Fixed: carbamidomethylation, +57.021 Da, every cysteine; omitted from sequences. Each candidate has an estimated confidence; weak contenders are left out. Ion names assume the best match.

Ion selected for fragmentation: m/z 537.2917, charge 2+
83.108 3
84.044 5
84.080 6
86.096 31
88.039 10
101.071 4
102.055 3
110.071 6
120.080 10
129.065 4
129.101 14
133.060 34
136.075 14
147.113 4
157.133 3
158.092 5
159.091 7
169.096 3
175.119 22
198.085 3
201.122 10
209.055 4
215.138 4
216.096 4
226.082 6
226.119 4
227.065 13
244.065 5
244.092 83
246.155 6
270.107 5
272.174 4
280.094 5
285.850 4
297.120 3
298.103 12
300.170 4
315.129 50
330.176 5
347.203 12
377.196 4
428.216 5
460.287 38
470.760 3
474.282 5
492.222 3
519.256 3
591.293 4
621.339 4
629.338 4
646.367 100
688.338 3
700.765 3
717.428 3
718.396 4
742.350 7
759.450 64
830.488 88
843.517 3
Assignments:
y5: 646.37
y7: 830.49
b2: 244.09
y6: 759.45
b3: 315.13
y4: 460.29
L/I immonium: 86.10
y1: 175.12
b2-NH3: 227.07
y3: 347.20
b3-NH3: 298.10
a1: 88.04
W immonium: 159.09
y2: 246.16
b2-H2O: 226.08
b4: 428.22
y3-NH3: 330.18
Q-NH3 immonium: 84.04
y1-NH3: 158.09
y5-NH3: 629.34
Q immonium: 101.07
internal-LW: 300.17
a2: 216.10
internal-LW-CO: 272.17
internal-LT: 215.14
b3-H2O: 297.12
Peptide matches: {"DQALWLTAR": "99%"}
Modifications: none
Monoisotopic mass: 1072.5665 Da
Bond coverage: 7 of 8
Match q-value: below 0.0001
Taxon: Toxoplasma gondii
Measured neutral mass: 1072.569 Da
Stretches of unproven order: D1-Q2

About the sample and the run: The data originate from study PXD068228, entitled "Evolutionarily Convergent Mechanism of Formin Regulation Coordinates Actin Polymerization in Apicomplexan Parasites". The biological source of the sample is Toxoplasma gondii ME49. Sample details: strain: ME49; extract: in-gel tryptic digest. Protease: trypsin. MS instrument: Orbitrap Eclipse.